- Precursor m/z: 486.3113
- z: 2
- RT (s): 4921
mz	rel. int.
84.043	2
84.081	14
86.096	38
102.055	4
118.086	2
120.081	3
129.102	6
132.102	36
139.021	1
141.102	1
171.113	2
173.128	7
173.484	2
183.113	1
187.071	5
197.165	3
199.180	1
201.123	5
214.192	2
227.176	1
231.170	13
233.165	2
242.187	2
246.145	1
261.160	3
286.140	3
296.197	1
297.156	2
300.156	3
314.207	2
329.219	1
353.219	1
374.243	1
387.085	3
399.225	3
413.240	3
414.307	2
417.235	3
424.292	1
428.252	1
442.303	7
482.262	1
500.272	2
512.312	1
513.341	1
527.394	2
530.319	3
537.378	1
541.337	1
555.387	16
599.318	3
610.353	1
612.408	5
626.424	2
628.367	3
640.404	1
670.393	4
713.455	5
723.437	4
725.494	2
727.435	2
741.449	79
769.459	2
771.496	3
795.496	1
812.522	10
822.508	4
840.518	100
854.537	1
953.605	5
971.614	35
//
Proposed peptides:
#1 KLSIIGEVL (prob. 95%)
Chemical formula: C45H82N10O13
Error: +1.8 ppm
Intensity explained: 86%
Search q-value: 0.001
Species: Homo sapiens
Residues whose order the peaks leave open: K1-L2
Peak identities: 840.52 = b8+; 741.45 = b7+; 86.10 = immonium L/I; 132.10 = y1+; 971.61 = precursor+; 555.39 = b5+; 84.08 = immonium K-NH3; 231.17 = y2+; 812.52 = a8+; 442.30 = b4+; 173.13 = internal LS-CO; 612.41 = b6+; 187.07 = internal GE; 713.46 = a7+; 201.12 = internal LS; 723.44 = b7-H2O+; 822.51 = b8-H2O+; 102.06 = immonium E; 530.32 = y5+; 417.24 = y4+; 286.14 = internal GEV; 300.16 = internal IGE; 399.23 = y4-H2O+; 413.24 = internal IIGE; 414.31 = a4+; 242.19 = b2+; 84.04 = immonium E-H2O; 527.39 = a5+; 314.21 = internal LSI; 171.11 = internal IG; 214.19 = a2+; 424.29 = b4-H2O+; 199.18 = internal II-CO; 296.20 = internal LSI-H2O; 183.11 = internal LS-H2O; 227.18 = internal II; 329.22 = b3+; 537.38 = b5-H2O+; 512.31 = y5-H2O+

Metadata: Sample species: Homo sapiens. Conditions of this sample: run type: fraction series; strain: SK-N-MC expressing HLA-A*02:01; material: cells; health: Ewing sarcoma; treatment: untreated; extract: HLA class I peptides (bb7.2 immunoprecipitation); fraction: 2. Protease treatment was omitted before the peptides were measured. Mass spectrometer: Orbitrap Fusion.